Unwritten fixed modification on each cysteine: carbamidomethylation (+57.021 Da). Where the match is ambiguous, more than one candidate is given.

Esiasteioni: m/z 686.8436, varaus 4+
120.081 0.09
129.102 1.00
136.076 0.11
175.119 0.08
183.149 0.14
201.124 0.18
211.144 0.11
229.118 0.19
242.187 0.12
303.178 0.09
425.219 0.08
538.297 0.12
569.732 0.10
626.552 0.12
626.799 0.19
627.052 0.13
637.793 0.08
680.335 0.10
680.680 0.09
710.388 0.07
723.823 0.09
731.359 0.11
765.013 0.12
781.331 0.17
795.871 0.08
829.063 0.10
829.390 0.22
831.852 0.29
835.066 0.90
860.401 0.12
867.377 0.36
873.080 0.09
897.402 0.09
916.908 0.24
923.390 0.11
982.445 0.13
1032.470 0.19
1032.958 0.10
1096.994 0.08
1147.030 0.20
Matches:
* KLPLTQTQDEEHRVDEDTALSYR - probable
PTMs: none | Chemical formula: C116H186N34O43 | Calculated mass: 2743.3413 Da | Mass error: +1.5 ppm | Bonds covered: 10 of 22 | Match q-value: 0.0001 | Protein's organism: Scophthalmus maximus | Measured neutral mass: 2743.345 Da
Interpreted peaks: 835.066 -> y21^3 | 1147.030 -> y19^2 | 626.799 -> y21^4 M+1 | 1032.470 -> y17^2 | 627.052 -> y21^4 M+2 | 860.401 -> y14^2 | 626.552 -> y21^4 | 538.297 -> y4 | 242.187 -> b2 | 765.013 -> y19^3 | 136.076 -> immonium Y | 731.359 -> y12^2 | 175.119 -> y1 | 425.219 -> y3 | 795.871 -> y13^2 | 710.388 -> y6

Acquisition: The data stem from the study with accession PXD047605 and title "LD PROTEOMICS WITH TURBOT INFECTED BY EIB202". The sample analysed here came from Scophthalmus maximus. Conditions of this sample: material: liver lipid droplets; time: 48 hours post-injection; treatment: PBS injection (control). The protein sample was treated with trypsin for digestion. Tandem mass spectra were obtained on Q Exactive HF by means of HCD fragmentation.